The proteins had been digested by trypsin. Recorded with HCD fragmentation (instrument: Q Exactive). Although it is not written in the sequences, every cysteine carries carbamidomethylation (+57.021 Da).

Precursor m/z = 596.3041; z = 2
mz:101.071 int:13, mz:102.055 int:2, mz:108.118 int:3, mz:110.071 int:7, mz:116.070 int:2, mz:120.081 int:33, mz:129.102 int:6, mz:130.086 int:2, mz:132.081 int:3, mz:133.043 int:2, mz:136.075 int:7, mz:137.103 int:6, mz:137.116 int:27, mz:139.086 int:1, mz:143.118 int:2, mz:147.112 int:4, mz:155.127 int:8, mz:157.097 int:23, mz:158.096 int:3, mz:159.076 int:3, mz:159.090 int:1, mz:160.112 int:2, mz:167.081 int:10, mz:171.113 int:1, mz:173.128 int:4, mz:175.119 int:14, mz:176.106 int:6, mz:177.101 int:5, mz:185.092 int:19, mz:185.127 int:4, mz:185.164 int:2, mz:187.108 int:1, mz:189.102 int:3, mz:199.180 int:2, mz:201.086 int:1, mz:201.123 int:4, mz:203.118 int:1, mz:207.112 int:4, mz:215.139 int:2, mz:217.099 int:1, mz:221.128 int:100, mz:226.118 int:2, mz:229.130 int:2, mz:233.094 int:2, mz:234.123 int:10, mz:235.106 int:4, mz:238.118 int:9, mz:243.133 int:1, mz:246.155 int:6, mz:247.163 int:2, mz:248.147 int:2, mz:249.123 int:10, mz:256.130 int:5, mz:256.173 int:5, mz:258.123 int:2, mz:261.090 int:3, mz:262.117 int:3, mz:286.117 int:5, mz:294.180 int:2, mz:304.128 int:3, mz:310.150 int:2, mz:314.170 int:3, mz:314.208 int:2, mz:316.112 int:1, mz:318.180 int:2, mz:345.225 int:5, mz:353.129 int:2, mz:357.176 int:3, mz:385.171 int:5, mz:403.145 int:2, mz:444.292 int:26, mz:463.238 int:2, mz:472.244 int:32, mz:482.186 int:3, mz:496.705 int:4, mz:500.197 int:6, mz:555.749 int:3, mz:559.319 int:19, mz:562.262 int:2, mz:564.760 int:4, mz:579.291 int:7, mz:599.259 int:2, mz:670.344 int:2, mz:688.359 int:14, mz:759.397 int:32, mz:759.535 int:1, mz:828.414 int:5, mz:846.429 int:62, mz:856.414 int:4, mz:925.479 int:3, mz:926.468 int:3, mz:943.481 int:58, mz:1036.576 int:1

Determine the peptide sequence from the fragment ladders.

The precursor at m/z 596.3041 with charge 2+ has a neutral mass of 1190.594 Da.

y ladder from the C-terminus, baseline water + proton = 19.018:
y1 175.119: +156.101 = R
y2 246.155: +71.036 = A
y3 345.225: +99.070 = V
y4 444.292: +99.067 = V
y5 559.319: +115.027 = D
y6 688.359: +129.040 = E
y7 759.397: +71.038 = A
y8 846.429: +87.032 = S
y9 943.481: +97.052 = P
End of the y ladder to MH+: 248.12 = maybe F + T; order not shown

Reading, N- to C-terminus: <248.12>PSAEDVVAR (unresolved stretches are given as masses).

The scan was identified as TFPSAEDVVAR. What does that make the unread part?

- TF: calculated 248.116, observed 248.12
The whole peptide comes to 1190.593 Da, against 1190.594 measured.

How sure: secure, 99%
Labelled peaks:
102.055: Imm-E
120.081: Imm-F
143.118: int(VA-CO)
157.097: int(PS-CO)
159.076: int(SA)
167.081: int(PS-H2O)
171.113: int(VA)
175.119: y1
185.092: int(PS)
201.086: int(AE)
221.128: a2
229.130: y2-NH3
238.118: int(PSA-H2O)
246.155: y2
249.123: b2
256.130: int(PSA)
314.170: int(DVV)
316.112: int(AED)
318.180: a3
345.225: y3
385.171: int(PSAE)
403.145: int(SAED)
444.292: y4
463.238: y9-H2O^2+
472.244: y9^2+
500.197: int(PSAED)
559.319: y5
670.344: y6-H2O
688.359: y6
759.397: y7
828.414: y8-H2O
846.429: y8
925.479: y9-H2O
943.481: y9